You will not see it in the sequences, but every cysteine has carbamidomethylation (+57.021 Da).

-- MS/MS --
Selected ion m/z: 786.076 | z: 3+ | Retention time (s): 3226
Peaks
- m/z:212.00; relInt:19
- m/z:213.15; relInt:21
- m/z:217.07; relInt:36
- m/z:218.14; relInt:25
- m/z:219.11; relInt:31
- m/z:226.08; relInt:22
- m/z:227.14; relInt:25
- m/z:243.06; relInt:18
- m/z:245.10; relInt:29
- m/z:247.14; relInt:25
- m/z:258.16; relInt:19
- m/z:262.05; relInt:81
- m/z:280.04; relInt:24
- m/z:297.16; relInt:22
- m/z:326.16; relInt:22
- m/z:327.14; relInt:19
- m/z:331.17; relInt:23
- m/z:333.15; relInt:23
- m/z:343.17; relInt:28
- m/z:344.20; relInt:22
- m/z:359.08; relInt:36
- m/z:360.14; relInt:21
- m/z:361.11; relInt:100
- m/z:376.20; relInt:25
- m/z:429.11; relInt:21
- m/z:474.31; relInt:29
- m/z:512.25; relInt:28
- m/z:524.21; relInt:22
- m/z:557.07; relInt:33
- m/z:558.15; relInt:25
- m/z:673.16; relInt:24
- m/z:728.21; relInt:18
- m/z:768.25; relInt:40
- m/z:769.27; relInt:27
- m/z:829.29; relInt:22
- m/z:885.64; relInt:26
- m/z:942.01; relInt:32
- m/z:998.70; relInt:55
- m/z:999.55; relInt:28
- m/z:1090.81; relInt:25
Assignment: M[Oxidation]NVLIISDSHGLEEELQTIAK
Reliability: confident
Close rivals: none
Molecular formula: C101H170N26O36S
Bond coverage: 10 of 20
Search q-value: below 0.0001
Species: Bacillus subtilis
Residues whose order the peaks leave open: M1-N2, S9-Q17, A20-K21
Peak annotations: 218.14 (y2); 331.17 (y3); 217.07 (y4++); 728.21 (y13++); 524.21 (y14+++); 829.29 (y15++); 885.64 (y16++); 942.01 (y17++); 998.70 (y18++); 262.05 (b2); 361.11 (b3); 474.31 (b4); 245.10 (b2-NH3); 343.17 (b3-H2O); 333.15 (a3)

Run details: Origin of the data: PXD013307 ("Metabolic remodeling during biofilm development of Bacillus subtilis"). The analysed material came from Bacillus subtilis subsp. subtilis NCIB 3610 = ATCC 6051 = DSM 10. Proteins were cut into peptides with trypsin. Fragmented by HCD. The fragment scans are low resolution (about ±0.5 m/z).